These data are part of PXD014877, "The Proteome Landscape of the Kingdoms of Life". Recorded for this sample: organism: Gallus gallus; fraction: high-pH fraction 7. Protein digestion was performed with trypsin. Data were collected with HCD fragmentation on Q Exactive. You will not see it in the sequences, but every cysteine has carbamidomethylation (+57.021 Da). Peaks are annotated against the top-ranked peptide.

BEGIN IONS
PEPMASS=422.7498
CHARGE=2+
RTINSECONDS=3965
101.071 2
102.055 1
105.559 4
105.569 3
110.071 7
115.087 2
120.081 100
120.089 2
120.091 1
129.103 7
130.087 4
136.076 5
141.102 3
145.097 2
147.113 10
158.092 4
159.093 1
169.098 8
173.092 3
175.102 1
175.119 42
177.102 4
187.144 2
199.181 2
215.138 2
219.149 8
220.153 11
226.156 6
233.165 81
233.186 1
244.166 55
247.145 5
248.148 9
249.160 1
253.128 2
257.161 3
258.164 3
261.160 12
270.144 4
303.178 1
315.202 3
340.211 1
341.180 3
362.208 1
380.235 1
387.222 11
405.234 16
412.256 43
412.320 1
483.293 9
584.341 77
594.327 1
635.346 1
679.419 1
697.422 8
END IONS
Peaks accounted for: 147.113 y1 +K, 244.166 y2 +P, 315.202 y3 +A, 412.256 y4 +P, 483.293 y5 +A, 584.341 y6 +T, 697.422 y7 +I, 261.160 b2 +FI, 362.208 b3 +T, 129.103 y1-H2O, 130.087 y1-NH3, 226.156 y2-H2O, 679.419 y7-H2O, 340.211 y7-H2O^2, 233.165 a2, 141.102 internal-AP-CO, 145.097 internal-TA-CO, 169.098 internal-AP, 173.092 internal-TA, 187.144 internal-IT-CO, 215.138 internal-IT, 270.144 internal-TAP, 341.180 internal-TAPA, 120.081 Imm-F
Hits:
1. FITAPAPK - 0.99
Mods: none; Chemical formula: C41H65N9O10; Calculated monoisotopic mass: 843.4854 Da; Cleavages seen: 7 of 7; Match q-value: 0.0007; Measured neutral mass: 843.485 Da